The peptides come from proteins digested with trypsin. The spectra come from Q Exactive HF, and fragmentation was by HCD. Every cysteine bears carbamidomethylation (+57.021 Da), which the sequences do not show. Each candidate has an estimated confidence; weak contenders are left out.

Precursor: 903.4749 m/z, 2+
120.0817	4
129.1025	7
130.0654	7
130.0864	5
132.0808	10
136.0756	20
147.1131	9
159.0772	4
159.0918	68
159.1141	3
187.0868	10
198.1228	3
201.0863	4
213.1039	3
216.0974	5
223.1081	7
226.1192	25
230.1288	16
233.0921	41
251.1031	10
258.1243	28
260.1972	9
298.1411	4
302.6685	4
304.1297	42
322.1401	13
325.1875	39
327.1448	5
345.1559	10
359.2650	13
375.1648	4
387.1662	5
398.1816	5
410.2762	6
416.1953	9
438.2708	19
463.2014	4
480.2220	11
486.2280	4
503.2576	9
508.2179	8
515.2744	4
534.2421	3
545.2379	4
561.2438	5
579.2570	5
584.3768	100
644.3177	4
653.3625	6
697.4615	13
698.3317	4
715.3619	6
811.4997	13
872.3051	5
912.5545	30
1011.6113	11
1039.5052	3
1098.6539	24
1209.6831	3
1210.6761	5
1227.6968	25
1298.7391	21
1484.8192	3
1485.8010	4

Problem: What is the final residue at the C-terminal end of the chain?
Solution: Lysine [K].

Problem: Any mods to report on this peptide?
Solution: No, none to report.

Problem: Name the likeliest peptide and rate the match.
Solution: YSAWAESVTNLPQVIK
Estimated confidence: 99%

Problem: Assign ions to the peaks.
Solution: y(1) 147.11, y(2) 260.20, y(3) 359.27, y(5) 584.38, y(6) 697.46, y(7) 811.50, y(8) 912.55, y(10) 1098.65, y(11) 1227.70, y(12) 1298.74, y(13) 1484.82, b(2) 251.10, b(3) 322.14, b(4) 508.22, b(5) 579.26, y(1)-H2O 129.10, y(1)-NH3 130.09, y(11)-H2O 1209.68, y(11)-NH3 1210.68, b(2)-H2O 233.09, b(3)-H2O 304.13, b(5)-H2O 561.24, a(2) 223.11, a(4) 480.22, internal SA 159.08, internal PQ-CO 198.12, internal AE 201.09, internal TN 216.10, internal PQ 226.12, internal AW-CO 230.13, internal AW 258.12, internal NLP 325.19, internal SAW-H2O 327.14, internal SAW 345.16, internal WAE 387.17, internal SAWA 416.20, internal LPQV 438.27, imm. Y 136.08, imm. W 159.09

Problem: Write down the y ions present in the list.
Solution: y1, y2, y3, y5, y6, y7, y8, y10, y11, y12 and y13.

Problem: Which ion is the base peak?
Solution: At m/z 584.3768: y(5), corresponding to the last 5 residues (PQVIK), charge 1+.